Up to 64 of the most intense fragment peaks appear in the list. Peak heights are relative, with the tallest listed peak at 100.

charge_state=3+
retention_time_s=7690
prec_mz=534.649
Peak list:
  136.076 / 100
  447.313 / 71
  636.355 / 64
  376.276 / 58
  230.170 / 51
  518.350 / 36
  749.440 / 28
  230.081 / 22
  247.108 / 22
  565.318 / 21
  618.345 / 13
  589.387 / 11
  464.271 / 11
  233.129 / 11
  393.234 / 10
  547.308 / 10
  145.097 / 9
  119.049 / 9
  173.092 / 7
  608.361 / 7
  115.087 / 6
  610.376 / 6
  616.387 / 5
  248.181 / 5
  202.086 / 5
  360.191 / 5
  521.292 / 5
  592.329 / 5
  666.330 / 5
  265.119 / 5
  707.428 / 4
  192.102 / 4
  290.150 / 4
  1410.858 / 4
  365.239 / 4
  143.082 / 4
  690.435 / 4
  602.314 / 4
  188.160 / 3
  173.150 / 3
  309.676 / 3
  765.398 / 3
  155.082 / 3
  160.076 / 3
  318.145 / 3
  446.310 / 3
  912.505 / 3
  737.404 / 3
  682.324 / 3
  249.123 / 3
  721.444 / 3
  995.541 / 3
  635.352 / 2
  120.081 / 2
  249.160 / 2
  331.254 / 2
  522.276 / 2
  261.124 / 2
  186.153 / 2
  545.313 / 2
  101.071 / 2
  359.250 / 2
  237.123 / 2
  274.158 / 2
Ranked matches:
#1 [+229.1629]-YATAIYTAAAK[+229.1629], 0.99
Modifications: a TMT 6/10/11-plex tag on the N-terminus and a TMT 6/10/11-plex tag on K11
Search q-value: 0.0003
Order taken from the database: none
Identified fragments: internal AA-CO = 115.09, imm Y = 136.08, internal AA = 143.08, internal AT-CO = 145.10, internal AT-H2O = 155.08, internal AT = 173.09, tag ion = 230.17, internal YT-CO = 237.12, internal YT-H2O = 247.11, internal YT = 265.12, y1-NH3 = 359.25, a1 = 365.24, y1 = 376.28, b1 = 393.23, y2 = 447.31, b2 = 464.27, y3 = 518.35, b3-H2O = 547.31, b3 = 565.32, y4 = 589.39, a4 = 608.36, b4-H2O = 618.35, b4 = 636.36, y5 = 690.44, a5 = 721.44, b5 = 749.44, b6 = 912.51, b7-H2O = 995.54

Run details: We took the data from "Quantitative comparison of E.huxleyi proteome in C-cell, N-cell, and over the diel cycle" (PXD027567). Sampled organism(s): Emiliania huxleyi. Proteins were proteolysed with trypsin. MS2 spectra: HCD, acquired on Q Exactive HF.